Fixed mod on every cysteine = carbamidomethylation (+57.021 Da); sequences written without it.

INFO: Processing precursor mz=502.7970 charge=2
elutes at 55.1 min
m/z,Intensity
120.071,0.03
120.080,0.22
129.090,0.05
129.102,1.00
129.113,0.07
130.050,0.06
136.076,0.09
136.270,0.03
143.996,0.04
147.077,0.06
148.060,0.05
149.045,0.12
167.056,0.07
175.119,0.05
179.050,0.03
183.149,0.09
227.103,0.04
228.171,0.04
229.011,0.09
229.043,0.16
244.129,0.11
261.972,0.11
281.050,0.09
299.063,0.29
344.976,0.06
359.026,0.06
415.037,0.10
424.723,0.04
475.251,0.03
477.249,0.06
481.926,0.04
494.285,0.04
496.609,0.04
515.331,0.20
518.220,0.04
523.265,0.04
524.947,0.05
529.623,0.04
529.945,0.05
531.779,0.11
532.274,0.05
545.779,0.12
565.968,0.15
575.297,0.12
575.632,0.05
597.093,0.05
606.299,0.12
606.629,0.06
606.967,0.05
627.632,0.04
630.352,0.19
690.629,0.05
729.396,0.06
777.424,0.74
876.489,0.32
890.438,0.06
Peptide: KVFDLLNR
Probability correct: 99%
Competing matches: nothing close
Molecular formula: C46H77N13O12
Monoisotopic mass: 1003.5815 Da
Error: -2.0 ppm
Matched intensity: 31%
Backbone bonds with an ion: 5 of 7
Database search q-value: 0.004
Taxon: Homo sapiens
Precursor neutral mass: 1003.579 Da
Order not shown by the fragments: L5-N7
Ions assigned:
mz,ion
175.119,y1
515.331,y4
630.352,y5
777.424,y6
876.489,y7
228.171,b2
494.285,parent-17(2+)
475.251,int VFDL
120.080,immonium F
129.113,immonium R

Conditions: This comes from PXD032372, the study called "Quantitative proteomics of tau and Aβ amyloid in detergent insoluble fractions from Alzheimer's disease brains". organism=Homo sapiens. The sample: material: frontal cortex; clinical group: Alzheimer's disease. Peptides were generated by digestion with Lys-N. The instrument was Orbitrap Eclipse, and the fragmentation method was HCD.